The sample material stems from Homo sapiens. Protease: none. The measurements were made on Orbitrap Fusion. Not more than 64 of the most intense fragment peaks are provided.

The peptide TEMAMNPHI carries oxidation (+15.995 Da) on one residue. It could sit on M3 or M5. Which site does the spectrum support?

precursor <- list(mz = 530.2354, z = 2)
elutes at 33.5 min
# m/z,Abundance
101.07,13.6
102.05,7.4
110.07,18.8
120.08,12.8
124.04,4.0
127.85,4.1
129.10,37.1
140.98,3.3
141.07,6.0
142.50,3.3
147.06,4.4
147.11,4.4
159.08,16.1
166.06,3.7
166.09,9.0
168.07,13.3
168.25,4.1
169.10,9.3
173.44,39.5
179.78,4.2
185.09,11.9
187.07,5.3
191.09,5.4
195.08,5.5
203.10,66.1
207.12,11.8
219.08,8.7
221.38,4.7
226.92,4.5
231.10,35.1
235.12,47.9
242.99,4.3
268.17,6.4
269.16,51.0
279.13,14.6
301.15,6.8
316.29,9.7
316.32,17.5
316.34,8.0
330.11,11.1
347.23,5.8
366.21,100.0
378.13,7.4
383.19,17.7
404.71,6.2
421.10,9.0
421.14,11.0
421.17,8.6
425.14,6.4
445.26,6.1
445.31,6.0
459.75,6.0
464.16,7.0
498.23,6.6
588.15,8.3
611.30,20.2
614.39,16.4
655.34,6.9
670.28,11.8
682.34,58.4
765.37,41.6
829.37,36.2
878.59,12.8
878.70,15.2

Putting the modification on M3 matches b3 at 378.13, y5 at 611.30 and y6 at 682.34; putting it on M5 does not. Site: M3. Peptide: TEM[+15.9949]AMNPHI.

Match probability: 99%
Peak annotations:
269.16 y2
366.21 y3
611.30 y5
682.34 y6
829.37 y7
231.10 b2
378.13 b3
765.37 y7-64
203.10 a2
498.23 parent-64^2+
102.05 E immonium
110.07 H immonium